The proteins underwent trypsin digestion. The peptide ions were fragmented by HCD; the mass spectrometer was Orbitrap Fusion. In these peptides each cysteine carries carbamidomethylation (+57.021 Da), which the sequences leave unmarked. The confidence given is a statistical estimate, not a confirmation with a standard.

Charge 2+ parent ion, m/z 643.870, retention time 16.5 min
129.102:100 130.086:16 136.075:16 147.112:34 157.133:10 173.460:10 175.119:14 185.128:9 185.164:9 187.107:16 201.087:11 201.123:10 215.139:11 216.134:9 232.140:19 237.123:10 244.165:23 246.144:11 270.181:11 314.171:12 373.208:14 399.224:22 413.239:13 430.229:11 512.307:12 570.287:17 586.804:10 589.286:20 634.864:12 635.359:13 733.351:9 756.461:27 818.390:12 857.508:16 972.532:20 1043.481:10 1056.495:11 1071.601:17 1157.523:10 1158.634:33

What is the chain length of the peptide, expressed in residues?
A total of 12 residues.

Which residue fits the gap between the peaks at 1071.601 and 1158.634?
A gap of 87.033 fits serine (S), residue mass 87.032.

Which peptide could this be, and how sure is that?
KSVDTPLQTGIK [secure, 99%]

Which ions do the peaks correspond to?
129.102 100 y1-H2O
130.086 16 y1-NH3
136.075 16 ?
147.112 34 y1
157.133 10 ?
173.460 10 ?
175.119 14 ?
185.128 9 ?
185.164 9 ?
187.107 16 ?
201.087 11 ?
201.123 10 ?
215.139 11 ?
216.134 9 b2
232.140 19 ?
237.123 10 ?
244.165 23 ?
246.144 11 ?
270.181 11 ?
314.171 12 ?
373.208 14 ?
399.224 22 ?
413.239 13 ?
430.229 11 b4
512.307 12 ?
570.287 17 ?
586.804 10 ?
589.286 20 ?
634.864 12 prec-H2O^2+
635.359 13 prec-NH3^2+
733.351 9 ?
756.461 27 y7
818.390 12 ?
857.508 16 y8
972.532 20 y9
1043.481 10 ?
1056.495 11 ?
1071.601 17 y10
1157.523 10 ?
1158.634 33 y11

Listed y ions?
y1, y7, y8, y9, y10 and y11.